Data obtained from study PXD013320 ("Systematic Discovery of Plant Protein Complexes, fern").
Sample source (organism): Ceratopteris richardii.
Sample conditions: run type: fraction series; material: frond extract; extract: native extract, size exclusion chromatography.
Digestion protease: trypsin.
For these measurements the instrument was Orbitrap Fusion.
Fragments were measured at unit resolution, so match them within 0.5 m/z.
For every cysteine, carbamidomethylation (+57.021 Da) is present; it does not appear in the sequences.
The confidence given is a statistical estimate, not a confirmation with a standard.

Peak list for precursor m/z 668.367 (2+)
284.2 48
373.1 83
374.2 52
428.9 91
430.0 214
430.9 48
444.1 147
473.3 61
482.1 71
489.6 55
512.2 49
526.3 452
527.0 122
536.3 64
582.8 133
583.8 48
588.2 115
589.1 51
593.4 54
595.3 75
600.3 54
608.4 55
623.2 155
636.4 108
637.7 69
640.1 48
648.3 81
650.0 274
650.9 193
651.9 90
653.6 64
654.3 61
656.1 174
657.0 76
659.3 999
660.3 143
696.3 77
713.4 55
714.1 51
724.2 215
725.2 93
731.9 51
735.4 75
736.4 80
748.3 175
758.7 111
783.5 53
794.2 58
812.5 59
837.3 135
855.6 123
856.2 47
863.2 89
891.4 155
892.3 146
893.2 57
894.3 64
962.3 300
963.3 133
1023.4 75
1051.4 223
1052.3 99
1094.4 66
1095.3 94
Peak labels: 536.3 is y4, 623.2 is y5 +S, 724.2 is y6 +T, 837.3 is y7 +I, 1023.4 is y9 +GE, 512.2 is y9^2, 1094.4 is y10 +A, 713.4 is b7, 482.1 is b5-NH3, 696.3 is b7-NH3, 659.3 is precursor-H2O^2, 725.2 is y6+i
Putative peptide: QLAGEITSFLTR 0.99
Modifications: none | Theoretical neutral mass: 1334.7194 Da | Matched intensity: 27% | Bonds covered: 6 of 11 | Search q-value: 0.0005 | Species: Ceratopteris richardii